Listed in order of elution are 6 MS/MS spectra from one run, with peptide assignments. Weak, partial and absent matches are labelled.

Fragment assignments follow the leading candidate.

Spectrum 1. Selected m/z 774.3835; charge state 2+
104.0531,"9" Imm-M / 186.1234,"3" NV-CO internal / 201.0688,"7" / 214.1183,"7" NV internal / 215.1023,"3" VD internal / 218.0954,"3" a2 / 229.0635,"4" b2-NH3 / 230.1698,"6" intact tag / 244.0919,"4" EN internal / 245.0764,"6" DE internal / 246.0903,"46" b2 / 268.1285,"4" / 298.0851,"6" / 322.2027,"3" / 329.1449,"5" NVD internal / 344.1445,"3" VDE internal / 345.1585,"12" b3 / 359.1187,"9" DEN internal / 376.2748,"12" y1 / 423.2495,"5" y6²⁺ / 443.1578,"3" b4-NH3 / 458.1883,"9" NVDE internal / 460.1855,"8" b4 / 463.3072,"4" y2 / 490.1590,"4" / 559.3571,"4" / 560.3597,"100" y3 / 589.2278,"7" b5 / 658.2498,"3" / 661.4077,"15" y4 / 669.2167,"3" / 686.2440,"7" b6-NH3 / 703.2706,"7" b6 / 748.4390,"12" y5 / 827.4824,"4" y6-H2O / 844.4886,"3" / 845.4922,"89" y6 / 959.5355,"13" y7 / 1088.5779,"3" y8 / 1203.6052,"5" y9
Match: MNVDENPSTPSK[+229.1629]
Probability correct: 0.99
Chemical formula: C61[13C]4H107N16[15N]O24S
Calculated mass: 1546.7500 Da
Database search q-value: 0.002
Taxon: Oceanidesulfovibrio marinus
Precursor neutral mass: 1546.752 Da

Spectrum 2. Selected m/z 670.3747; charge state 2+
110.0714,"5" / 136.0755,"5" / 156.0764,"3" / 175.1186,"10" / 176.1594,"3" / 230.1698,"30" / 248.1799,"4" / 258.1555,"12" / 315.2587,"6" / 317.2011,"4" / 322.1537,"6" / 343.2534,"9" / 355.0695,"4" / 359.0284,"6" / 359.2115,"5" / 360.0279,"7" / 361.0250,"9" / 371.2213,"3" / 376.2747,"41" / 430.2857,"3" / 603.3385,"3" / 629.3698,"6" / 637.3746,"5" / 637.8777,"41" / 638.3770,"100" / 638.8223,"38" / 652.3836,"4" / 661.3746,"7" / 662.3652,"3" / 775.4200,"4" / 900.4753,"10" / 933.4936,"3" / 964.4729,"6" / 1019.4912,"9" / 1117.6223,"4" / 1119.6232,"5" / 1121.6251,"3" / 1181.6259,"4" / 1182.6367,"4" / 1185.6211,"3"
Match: unassigned
Precursor neutral mass: 1338.735 Da

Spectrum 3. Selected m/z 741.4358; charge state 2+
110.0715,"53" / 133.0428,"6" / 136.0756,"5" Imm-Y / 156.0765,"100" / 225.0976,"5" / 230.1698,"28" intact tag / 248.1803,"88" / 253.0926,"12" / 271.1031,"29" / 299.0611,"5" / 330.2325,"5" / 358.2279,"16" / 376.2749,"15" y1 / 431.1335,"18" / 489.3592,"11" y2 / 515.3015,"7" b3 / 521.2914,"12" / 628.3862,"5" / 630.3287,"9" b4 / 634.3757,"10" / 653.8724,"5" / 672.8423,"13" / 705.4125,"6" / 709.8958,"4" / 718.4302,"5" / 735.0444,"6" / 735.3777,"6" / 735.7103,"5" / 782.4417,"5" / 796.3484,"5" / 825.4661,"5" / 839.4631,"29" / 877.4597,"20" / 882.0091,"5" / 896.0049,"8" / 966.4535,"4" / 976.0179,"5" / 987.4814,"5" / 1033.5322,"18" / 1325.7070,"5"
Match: [+229.1629]-GLDDYTVLK[+229.1629]
Probability correct: 0.70
Precursor neutral mass: 1480.857 Da

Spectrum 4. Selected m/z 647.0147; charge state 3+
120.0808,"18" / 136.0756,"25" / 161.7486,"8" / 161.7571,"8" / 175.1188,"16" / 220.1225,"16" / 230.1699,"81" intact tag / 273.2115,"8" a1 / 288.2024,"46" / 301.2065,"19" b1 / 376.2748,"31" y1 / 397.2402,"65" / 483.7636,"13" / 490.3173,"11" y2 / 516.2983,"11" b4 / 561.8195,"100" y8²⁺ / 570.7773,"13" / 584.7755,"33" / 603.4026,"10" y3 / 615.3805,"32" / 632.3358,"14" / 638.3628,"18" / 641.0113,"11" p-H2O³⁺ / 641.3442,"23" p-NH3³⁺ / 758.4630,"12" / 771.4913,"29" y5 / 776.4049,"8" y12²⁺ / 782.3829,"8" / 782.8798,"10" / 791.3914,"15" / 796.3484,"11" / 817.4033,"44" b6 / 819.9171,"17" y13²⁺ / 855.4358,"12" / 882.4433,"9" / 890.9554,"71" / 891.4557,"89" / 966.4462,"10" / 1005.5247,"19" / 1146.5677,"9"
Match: [+229.1629]-ASGAWDTVEPALNK[+229.1629] with a sodium ion in place of a proton (+21.982 Da); the site is not settled
Probability correct: 0.90
Taxon: Oceanidesulfovibrio marinus
Precursor neutral mass: 1938.022 Da

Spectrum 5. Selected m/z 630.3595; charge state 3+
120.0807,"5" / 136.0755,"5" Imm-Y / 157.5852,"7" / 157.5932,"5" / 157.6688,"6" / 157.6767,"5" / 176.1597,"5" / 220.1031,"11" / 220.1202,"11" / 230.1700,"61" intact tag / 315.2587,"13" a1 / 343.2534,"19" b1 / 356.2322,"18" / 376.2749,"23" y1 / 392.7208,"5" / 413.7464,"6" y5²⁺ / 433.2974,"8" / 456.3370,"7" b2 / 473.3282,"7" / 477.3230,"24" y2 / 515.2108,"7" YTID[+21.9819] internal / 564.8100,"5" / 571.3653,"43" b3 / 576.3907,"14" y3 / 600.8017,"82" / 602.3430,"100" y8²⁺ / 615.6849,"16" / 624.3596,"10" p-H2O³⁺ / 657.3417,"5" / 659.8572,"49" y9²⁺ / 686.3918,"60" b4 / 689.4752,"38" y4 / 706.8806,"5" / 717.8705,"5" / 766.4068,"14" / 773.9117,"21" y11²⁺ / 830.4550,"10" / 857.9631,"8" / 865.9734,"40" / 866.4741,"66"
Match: [+229.1629]-IIDDYTIDIVTK[+229.1629] with a sodium ion in place of a proton (+21.982 Da) (unlocalised)
Probability correct: 0.90
Taxon: Oceanidesulfovibrio marinus
Precursor neutral mass: 1888.057 Da

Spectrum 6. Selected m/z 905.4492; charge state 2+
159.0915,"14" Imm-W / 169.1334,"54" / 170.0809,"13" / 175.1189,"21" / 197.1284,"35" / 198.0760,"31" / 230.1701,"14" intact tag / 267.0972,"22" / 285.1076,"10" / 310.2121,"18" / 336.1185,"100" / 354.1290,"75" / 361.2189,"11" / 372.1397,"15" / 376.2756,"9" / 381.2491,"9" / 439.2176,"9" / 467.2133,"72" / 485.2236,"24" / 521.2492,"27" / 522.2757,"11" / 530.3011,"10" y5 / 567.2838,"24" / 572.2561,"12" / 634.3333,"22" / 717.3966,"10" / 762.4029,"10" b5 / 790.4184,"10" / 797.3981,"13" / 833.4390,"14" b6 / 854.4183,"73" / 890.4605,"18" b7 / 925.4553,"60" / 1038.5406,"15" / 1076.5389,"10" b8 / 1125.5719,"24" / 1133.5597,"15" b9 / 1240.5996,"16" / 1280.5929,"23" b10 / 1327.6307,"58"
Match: [+229.1629]-IC[+57.0215]STAAGWGM[+15.9949]PVLAM
Probability correct: 0.90
Chemical formula: C76[13C]4H129N18[15N]O22S3
Calculated mass: 1808.8826 Da
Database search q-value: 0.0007
Taxon: Oceanidesulfovibrio marinus
Precursor neutral mass: 1808.884 Da

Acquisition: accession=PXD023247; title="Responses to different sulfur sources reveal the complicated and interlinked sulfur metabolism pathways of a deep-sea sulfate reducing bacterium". organism=Oceanidesulfovibrio marinus. Sample details: run type: fraction series; strain: CS1; material: cells. The enzyme used for digestion was trypsin. Which instrument and fragmentation? Q Exactive Plus and HCD.